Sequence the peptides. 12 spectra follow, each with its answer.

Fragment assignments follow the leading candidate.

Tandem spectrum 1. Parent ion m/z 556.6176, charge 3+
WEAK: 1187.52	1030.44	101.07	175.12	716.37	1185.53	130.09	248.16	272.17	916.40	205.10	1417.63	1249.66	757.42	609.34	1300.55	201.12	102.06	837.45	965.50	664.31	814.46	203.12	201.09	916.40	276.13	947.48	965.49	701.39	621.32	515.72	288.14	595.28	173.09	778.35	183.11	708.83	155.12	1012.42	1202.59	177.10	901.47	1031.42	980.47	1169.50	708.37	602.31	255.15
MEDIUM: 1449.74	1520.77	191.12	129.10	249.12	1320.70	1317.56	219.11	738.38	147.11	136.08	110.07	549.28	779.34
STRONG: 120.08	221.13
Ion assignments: 101.07 [Q immonium]; 102.06 [E immonium]; 120.08 [F immonium]; 129.10 [y1-H2O]; 130.09 [y1-NH3]; 147.11 [y1]; 173.09 [internal AT]; 191.12 [a2]; 201.09 [internal AE]; 219.11 [b2]; 248.16 [y2]; 621.32 [y6]; 716.37 [y13-H2O^2]; 980.47 [y9]; 1249.66 [y11]; 1320.70 [y12]; 1449.74 [y13]; 1520.77 [y14]
First choice: FAEAIRPFDSSQATK, near certain

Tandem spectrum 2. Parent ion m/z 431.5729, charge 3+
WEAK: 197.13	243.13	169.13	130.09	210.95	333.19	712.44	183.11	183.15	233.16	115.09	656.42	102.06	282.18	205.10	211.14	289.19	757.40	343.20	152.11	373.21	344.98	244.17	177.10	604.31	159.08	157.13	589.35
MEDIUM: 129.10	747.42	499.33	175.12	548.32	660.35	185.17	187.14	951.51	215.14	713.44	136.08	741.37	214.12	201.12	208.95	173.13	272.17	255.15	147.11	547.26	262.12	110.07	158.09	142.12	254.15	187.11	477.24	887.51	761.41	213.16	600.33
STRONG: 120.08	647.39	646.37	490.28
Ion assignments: 102.06 [E immonium]; 110.07 [H immonium]; 129.10 [y1-H2O]; 130.09 [y1-NH3]; 147.11 [y1]; 215.14 [a2]; 243.13 [b2]; 244.17 [y2]; 604.31 [y5]; 741.37 [y6]; 887.51 [y8-CH4SO]; 951.51 [y8]
First choice: IEVPLHVM(ox)NPK, very likely

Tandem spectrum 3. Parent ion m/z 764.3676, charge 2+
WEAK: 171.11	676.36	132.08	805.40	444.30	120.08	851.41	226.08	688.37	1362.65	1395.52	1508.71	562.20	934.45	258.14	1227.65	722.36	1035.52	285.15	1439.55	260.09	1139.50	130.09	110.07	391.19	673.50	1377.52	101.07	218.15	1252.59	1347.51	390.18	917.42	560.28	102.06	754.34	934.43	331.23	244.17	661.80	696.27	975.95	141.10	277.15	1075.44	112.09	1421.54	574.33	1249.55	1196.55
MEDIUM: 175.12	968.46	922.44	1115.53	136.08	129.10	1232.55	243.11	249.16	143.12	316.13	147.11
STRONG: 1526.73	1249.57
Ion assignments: 101.07 [Q immonium]; 102.06 [E immonium]; 120.08 [F immonium]; 129.10 [y1-H2O]; 130.09 [y1-NH3]; 136.08 [Y immonium]; 143.12 [a2]; 147.11 [y1]; 171.11 [b2]; 218.15 [y2]; 285.15 [b3]; 331.23 [y3]; 390.18 [internal NQF]; 560.28 [b5]; 676.36 [y6]; 805.40 [y7]; 968.46 [y8]; 1115.53 [y9]
First choice: AVNQFYESEELAK, near certain

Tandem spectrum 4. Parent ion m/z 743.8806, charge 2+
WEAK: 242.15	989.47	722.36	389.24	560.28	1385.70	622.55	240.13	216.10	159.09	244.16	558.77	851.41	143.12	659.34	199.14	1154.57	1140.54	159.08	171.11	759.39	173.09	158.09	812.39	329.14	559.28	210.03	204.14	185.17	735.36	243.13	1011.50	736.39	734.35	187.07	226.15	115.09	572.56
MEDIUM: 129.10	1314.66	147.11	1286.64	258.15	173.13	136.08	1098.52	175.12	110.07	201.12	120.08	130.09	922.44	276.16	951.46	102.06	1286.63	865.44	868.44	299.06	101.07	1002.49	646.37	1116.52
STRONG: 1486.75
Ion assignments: 102.06 [E immonium]; 110.07 [H immonium]; 120.08 [F immonium]; 129.10 [y1-H2O]; 130.09 [y1-NH3]; 143.12 [internal GI-CO]; 147.11 [y1]; 171.11 [internal GI]; 173.13 [a2]; 201.12 [b2]; 240.13 [b3-H2O]; 243.13 [internal LE]; 258.15 [b3]; 276.16 [y2]; 389.24 [y3]; 558.77 [y9^2]; 734.35 [b7-NH3]; 735.36 [precursor-NH3^2]; 736.39 [y6]; 865.44 [y7]; 951.46 [b9]; 1002.49 [y8]; 1098.52 [b10]; 1116.52 [y9]; 1286.64 [y11]; 1385.70 [y12]; 1486.75 [precursor]
First choice: TVGINHEEAFLEK, near certain

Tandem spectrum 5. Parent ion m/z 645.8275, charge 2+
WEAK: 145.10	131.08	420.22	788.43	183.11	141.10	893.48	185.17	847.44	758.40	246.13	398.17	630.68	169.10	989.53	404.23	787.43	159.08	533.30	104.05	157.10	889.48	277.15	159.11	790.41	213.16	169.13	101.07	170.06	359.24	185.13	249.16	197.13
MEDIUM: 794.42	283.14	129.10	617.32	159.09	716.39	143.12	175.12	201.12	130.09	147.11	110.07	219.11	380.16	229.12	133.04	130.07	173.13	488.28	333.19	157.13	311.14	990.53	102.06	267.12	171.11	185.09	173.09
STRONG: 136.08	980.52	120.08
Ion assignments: 120.08 [F immonium]; 131.08 [internal GT-CO]; 136.08 [Y immonium]; 143.12 [internal LG-CO]; 159.08 [internal GT]; 171.11 [internal LG]; 175.12 [y1]; 283.14 [a2]; 311.14 [b2]; 380.16 [b3-H2O]; 398.17 [b3]; 420.22 [y4]; 533.30 [y5]; 794.42 [y7]; 893.48 [y8]; 980.52 [y9]
First choice: YFSVFNLGTSR, near certain

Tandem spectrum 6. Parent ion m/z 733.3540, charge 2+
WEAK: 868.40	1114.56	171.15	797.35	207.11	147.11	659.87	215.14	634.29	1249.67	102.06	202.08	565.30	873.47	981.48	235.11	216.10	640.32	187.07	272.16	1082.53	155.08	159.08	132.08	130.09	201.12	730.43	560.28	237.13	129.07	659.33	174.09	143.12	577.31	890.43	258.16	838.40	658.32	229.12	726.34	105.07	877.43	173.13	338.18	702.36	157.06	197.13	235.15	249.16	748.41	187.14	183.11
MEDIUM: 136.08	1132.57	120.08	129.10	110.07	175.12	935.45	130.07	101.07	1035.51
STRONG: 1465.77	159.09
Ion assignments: 101.07 [Q immonium]; 102.06 [a1]; 120.08 [F immonium]; 129.10 [y1-H2O]; 130.09 [y1-NH3]; 147.11 [y1]; 159.08 [a2]; 187.07 [b2]; 640.32 [y11^2]; 748.41 [y6]; 1035.51 [y9]; 1114.56 [y10-H2O]; 1132.57 [y10]
First choice: EGFPGTESQLC(cam)LK, near certain

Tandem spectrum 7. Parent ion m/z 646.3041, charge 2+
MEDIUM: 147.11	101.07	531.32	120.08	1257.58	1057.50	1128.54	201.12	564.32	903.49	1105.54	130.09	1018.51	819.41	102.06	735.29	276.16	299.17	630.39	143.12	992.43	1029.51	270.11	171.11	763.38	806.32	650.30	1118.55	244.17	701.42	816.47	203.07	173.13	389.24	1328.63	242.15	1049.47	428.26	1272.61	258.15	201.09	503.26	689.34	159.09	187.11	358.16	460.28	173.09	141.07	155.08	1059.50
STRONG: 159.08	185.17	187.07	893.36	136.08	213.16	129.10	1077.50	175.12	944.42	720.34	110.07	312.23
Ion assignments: 102.06 [E immonium]; 129.10 [y1-H2O]; 130.09 [y1-NH3]; 147.11 [y1]; 159.08 [a2]; 187.07 [b2]; 242.15 [internal AVA]; 258.15 [y2-H2O]; 276.16 [y2]; 389.24 [y3]; 460.28 [y4]; 531.32 [y5]; 630.39 [y6]; 701.42 [y7]; 903.49 [y9]; 1018.51 [y10]; 1105.54 [y11]
First choice: DASDSDAVAAIEK, near certain

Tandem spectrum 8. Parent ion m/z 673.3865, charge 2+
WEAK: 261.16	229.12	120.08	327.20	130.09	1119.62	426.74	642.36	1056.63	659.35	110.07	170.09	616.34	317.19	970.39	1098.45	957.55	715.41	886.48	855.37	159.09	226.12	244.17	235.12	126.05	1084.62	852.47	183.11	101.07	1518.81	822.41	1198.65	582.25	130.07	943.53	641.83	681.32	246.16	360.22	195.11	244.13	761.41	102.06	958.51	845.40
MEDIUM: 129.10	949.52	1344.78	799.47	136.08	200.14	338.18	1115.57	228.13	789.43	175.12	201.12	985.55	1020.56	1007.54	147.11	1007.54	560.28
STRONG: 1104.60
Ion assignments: 102.06 [E immonium]; 120.08 [F immonium]; 129.10 [y1-H2O]; 130.09 [y1-NH3]; 147.11 [y1]; 244.13 [y2-NH3]; 261.16 [y2]; 360.22 [y3]; 642.36 [b6]; 789.43 [b7]; 886.48 [b8]; 957.55 [a9]; 985.55 [b9]; 1056.63 [a10]; 1084.62 [b10]
First choice: RVLSGEFPVVNK picked at isotope +1, very likely

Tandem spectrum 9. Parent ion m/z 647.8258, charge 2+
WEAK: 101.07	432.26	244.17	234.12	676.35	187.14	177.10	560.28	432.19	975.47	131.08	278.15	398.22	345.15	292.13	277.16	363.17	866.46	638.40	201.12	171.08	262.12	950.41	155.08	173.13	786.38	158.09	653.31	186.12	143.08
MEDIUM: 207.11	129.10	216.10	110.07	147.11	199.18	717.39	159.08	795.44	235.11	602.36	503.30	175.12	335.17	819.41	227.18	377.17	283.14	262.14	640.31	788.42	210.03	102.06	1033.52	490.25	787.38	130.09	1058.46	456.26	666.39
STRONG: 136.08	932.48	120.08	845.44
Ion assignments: 120.08 [F immonium]; 131.08 [a2]; 158.09 [y1-NH3]; 159.08 [b2]; 175.12 [y1]; 216.10 [b3]; 262.12 [internal GGF]; 292.13 [internal GFS]; 335.17 [a4]; 345.15 [b4-H2O]; 363.17 [b4]; 432.19 [b5-H2O]; 432.26 [y4]; 503.30 [y5]; 560.28 [y12-NH3^2]; 602.36 [y6]; 717.39 [y7]; 788.42 [y8]; 845.44 [y9]; 932.48 [y10]
First choice: TGGFSGADVAGTVR, near certain

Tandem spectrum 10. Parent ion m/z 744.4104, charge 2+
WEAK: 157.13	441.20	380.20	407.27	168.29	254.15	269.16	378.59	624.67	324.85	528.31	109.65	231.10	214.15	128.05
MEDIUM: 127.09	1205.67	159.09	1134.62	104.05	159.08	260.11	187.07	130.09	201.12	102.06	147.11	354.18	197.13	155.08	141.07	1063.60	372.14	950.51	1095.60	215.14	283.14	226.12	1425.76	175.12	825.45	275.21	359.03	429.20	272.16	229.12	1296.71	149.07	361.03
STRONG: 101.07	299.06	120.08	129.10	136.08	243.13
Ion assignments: 101.07 [Q immonium]; 102.06 [E immonium]; 120.08 [F immonium]; 127.09 [a2]; 129.10 [y1-H2O]; 130.09 [y1-NH3]; 147.11 [y1]; 155.08 [b2]; 283.14 [b3]; 354.18 [b4]; 407.27 [y3]; 950.51 [y8]; 1063.60 [y9]; 1134.62 [y10]; 1205.67 [y11]
First choice: GPQAALEELTAFLK, near certain

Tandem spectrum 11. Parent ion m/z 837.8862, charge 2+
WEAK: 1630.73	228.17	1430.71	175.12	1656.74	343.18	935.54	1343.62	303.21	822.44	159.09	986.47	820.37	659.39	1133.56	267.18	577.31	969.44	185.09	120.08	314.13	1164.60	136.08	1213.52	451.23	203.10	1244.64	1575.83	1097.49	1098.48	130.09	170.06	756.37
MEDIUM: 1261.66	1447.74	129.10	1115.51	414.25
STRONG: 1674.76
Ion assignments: 120.08 [F immonium]; 136.08 [Y immonium]; 175.12 [y1]; 185.09 [b2-H2O]; 203.10 [b2]; 314.13 [b3-H2O]; 451.23 [y3]; 969.44 [y7-NH3]; 986.47 [y7]; 1097.49 [y8-H2O]; 1098.48 [y8-NH3]; 1115.51 [y8]; 1213.52 [y9-NH3]; 1343.62 [y10]; 1674.76 [precursor]
First choice: TTELDESYREFER, very likely

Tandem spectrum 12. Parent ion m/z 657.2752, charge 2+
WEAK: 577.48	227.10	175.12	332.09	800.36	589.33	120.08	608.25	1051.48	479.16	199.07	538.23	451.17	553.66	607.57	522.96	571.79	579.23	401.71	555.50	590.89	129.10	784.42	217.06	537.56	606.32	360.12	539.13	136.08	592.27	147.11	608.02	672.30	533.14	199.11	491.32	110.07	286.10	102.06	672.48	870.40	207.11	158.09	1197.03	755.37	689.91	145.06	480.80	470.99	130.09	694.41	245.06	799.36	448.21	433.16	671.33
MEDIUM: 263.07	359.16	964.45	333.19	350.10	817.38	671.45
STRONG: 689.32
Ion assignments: 120.08 [F immonium]; 145.06 [internal GS]; 158.09 [y1-NH3]; 175.12 [y1]; 199.07 [b2-CH4SO]; 245.06 [b2-H2O]; 263.07 [b2]; 286.10 [b3-CH4SO]; 332.09 [b3-H2O]; 333.19 [y3]; 350.10 [b3]; 448.21 [y4]; 479.16 [b4-H2O]; 592.27 [y6]; 672.30 [y7-NH3]; 689.32 [y7]; 800.36 [y8-NH3]; 817.38 [y8]; 964.45 [y9]; 1051.48 [y10]
First choice: M(ox)DSFQPGSDSAR, near certain

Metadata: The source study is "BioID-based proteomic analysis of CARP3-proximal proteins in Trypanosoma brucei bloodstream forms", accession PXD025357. This one is from Trypanosoma brucei. Digested with trypsin. Source instrument: Q Exactive. Fragments with a clear isotope pattern were recalculated as singly charged ions.